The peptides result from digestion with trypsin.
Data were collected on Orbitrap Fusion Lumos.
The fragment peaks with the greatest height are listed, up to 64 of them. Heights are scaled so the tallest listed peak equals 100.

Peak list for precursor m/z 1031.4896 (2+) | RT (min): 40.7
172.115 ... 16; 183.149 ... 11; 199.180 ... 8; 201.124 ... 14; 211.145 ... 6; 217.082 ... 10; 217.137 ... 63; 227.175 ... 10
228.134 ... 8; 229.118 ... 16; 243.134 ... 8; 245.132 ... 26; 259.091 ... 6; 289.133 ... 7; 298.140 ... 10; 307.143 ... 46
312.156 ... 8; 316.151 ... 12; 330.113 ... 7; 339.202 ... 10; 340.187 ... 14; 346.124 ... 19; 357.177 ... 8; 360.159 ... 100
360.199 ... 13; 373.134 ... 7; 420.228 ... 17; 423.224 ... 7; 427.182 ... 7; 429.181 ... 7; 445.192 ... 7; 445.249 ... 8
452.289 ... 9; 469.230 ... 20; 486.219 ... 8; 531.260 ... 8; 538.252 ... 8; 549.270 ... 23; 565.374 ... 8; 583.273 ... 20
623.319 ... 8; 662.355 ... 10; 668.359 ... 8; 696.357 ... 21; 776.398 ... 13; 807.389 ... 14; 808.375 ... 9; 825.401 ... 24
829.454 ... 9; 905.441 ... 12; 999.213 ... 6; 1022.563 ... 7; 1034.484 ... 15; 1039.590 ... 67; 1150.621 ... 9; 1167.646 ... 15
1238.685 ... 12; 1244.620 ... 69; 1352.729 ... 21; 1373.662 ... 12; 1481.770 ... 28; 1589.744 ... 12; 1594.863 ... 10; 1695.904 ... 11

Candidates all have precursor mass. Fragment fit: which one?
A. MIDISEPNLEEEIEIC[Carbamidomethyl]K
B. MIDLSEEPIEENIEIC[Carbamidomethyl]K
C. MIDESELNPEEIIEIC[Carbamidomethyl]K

It is B, MIDLSEEPIEENIEIC[Carbamidomethyl]K. b and y ions matched in the spectrum: 8 for A, 12 for B and 7 for C.

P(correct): 99%
Interpreted peaks: 183.149 = int(PI-CO); 201.124 = int(LS); 211.145 = int(PI); 217.082 = int(SE); 217.137 = a(2)+; 228.134 = int(NI); 229.118 = int(ID); 243.134 = int(IE); 245.132 = b(2)+; 259.091 = int(EE); 289.133 = y(2)-H2O+; 298.140 = int(DLS-H2O); 307.143 = y(2)+; 316.151 = int(DLS); 340.187 = int(EPI); 346.124 = int(SEE); 357.177 = int(ENI); 360.159 = b(3)+; 373.134 = int(EEN); 420.228 = y(3)+; 445.192 = int(DLSE); 469.230 = int(EEPI); 486.219 = int(IEEN); 531.260 = y(4)-H2O+; 549.270 = y(4)+; 583.273 = int(PIEEN); 662.355 = y(5)+; 696.357 = int(PIEENI); 776.398 = y(6)+; 905.441 = y(7)+; 1034.484 = y(8)+; 1244.620 = y(10)+; 1373.662 = y(11)+; 1589.744 = y(13)+